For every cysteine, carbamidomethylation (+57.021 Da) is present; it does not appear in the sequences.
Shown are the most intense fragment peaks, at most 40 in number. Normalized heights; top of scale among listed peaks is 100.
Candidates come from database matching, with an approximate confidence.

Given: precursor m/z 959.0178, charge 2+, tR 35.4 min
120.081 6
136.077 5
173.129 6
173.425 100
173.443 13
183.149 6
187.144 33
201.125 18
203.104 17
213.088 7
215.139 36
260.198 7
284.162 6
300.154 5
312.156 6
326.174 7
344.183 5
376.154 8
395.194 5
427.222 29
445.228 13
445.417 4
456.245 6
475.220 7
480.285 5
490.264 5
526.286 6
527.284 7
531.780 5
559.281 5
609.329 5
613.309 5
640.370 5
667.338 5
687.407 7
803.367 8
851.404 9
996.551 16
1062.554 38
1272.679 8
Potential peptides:
* TLETVTPIPYDVVNDLK (confidence 0.90)
Chemical formula: C87H141N19O29
Mass error: +3.5 ppm
Peptide ends: one end was not made by the enzyme
Order not fixed by the main ion series: T1-L2, V5-T6, P7-I8, P9-D11, V12-D15, L16-K17
Fragment ions:
- 260.198: y2
- 687.407: y6
- 1062.554: y9
- 531.780: y9++
- 1272.679: y11
- 215.139: b2
- 344.183: b3
- 445.228: b4
- 326.174: b3-H2O
- 427.222: b4-H2O
- 526.286: b5-H2O
- 187.144: a2
- 173.129: TV-CO internal
- 201.125: TV internal
- 376.154: PYD internal
- 475.220: PYDV internal
- 136.077: immonium Y

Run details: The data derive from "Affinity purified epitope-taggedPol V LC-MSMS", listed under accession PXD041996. The sample material stems from Arabidopsis thaliana. Recorded for this sample: strain: T87 cell line; material: cultured cells; genotype: stably expressing 3xFLAG-10xHis-NRPE1 and GFP; extract: anti-FLAG affinity purified Pol V complex; medium: JPL3 medium. Digestion enzyme: trypsin. Fragmentation: HCD; instrument: Q Exactive.